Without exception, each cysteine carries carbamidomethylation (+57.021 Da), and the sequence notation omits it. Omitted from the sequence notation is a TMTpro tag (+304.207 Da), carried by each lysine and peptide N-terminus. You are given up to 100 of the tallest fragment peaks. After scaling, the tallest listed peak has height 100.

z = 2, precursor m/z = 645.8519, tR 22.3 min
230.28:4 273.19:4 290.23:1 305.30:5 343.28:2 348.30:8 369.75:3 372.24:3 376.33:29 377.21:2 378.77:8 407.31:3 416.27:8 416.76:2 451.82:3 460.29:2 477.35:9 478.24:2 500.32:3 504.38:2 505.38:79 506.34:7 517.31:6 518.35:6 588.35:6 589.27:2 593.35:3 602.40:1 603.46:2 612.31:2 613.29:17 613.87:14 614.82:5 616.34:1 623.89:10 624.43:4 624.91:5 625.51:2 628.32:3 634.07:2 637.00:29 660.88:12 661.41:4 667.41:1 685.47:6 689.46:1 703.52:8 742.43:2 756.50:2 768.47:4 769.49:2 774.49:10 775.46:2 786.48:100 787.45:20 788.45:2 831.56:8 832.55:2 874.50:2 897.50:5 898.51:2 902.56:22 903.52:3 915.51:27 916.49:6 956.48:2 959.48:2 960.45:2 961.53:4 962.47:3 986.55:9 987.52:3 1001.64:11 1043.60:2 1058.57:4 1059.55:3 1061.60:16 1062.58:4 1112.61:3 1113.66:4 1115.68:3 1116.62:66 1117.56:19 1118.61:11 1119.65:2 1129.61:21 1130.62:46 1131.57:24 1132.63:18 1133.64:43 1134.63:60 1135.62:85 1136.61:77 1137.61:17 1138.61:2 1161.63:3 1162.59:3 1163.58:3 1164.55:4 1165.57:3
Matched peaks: y2 at 290.23 | y4 at 460.29 | y5 at 517.31 | y6 at 588.35 | y8 at 786.48 | y9 at 915.51 | b1 at 376.33 | b2 at 505.38 | b3 at 602.40 | b4 at 703.52 | b5 at 774.49 | b6 at 831.56 | b7 at 902.56 | b8 at 1001.64 | b9 at 1116.62 | y2-NH3 at 273.19 | y3-NH3 at 372.24 | y5-NH3 at 500.32 | y8-H2O at 768.47 | y9-H2O at 897.50 | b4-H2O at 685.47 | b5-H2O at 756.50 | a1 at 348.30 | a2 at 477.35 | precursor-H2O++ at 637.00 | b1 iso1 at 377.21 | b2 iso1 at 506.34 | y6 iso1 at 589.27 | b5 iso1 at 775.46 | y8 iso1 at 787.45 | b6 iso1 at 832.55 | b7 iso1 at 903.52 | y9 iso1 at 916.49 | b9 iso1 at 1117.56
Sequence: AEPTAGAVDR
Conf.: almost certain, 99%
Mods: only the fixed ones | Error: -0.6 ppm | Matched intensity: 45% | Cleavages seen: 9 of 9 | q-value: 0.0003 | From protein: Synaptonemal complex central element protein 1 (SYCE1, Q8N0S2) | Protein positions: 10-19 | Precursor neutral mass: 1289.689 Da | Order not shown by the fragments: none

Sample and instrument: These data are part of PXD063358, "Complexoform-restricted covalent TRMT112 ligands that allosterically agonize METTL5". Sample from Homo sapiens. Proteins were subjected to digestion with trypsin. The method of fragmentation was CID. Fragment tolerance: 0.5 m/z.